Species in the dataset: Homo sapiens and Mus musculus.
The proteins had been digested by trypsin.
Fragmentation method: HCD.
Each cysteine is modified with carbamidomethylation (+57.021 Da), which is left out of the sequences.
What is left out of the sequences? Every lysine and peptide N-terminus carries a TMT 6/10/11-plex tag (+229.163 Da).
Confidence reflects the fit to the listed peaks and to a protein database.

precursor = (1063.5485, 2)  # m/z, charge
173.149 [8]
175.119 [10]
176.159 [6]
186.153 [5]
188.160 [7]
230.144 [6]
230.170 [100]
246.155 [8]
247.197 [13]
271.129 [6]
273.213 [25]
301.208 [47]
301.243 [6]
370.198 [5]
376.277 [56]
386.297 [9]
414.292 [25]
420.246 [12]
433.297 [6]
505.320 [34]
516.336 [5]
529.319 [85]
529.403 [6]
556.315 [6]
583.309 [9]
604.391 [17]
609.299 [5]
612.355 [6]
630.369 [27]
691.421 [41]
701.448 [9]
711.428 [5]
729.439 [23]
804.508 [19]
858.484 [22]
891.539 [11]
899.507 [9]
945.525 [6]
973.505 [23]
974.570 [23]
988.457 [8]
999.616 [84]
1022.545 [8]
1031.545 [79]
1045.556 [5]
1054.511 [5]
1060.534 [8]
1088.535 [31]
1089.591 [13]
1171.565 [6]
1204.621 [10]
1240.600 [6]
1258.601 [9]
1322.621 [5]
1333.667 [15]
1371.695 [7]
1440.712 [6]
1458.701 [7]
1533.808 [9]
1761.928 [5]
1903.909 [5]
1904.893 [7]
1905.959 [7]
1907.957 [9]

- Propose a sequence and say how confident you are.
  - ALDTVEDDM[Oxidation]SISVEK, 99%

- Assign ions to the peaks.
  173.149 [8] none
175.119 [10] none
176.159 [6] none
186.153 [5] none
188.160 [7] none
230.144 [6] none
230.170 [100] cleaved tag
246.155 [8] none
247.197 [13] none
271.129 [6] none
273.213 [25] a1
301.208 [47] b1
301.243 [6] none
370.198 [5] none
376.277 [56] y1
386.297 [9] a2
414.292 [25] b2
420.246 [12] none
433.297 [6] none
505.320 [34] y2
516.336 [5] none
529.319 [85] b3
529.403 [6] none
556.315 [6] none
583.309 [9] none
604.391 [17] y3
609.299 [5] none
612.355 [6] b4-H2O
630.369 [27] b4
691.421 [41] y4
701.448 [9] none
711.428 [5] b5-H2O
729.439 [23] b5
804.508 [19] y5
858.484 [22] b6
891.539 [11] y6
899.507 [9] none
945.525 [6] none
973.505 [23] b7
974.570 [23] y7-CH4SO
988.457 [8] none
999.616 [84] none
1022.545 [8] none
1031.545 [79] none
1045.556 [5] none
1054.511 [5] none
1060.534 [8] a8
1088.535 [31] b8
1089.591 [13] none
1171.565 [6] b9-CH4SO
1204.621 [10] none
1240.600 [6] none
1258.601 [9] b10-CH4SO
1322.621 [5] none
1333.667 [15] y10-CH4SO
1371.695 [7] b11-CH4SO
1440.712 [6] none
1458.701 [7] none
1533.808 [9] none
1761.928 [5] none
1903.909 [5] none
1904.893 [7] none
1905.959 [7] none
1907.957 [9] none

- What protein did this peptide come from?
  Squalene synthase (Fdft1, P53798, Mus musculus), residues 78 to 92 (not unique: other genes encoding it, 1).

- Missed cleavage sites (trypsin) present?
  It has none.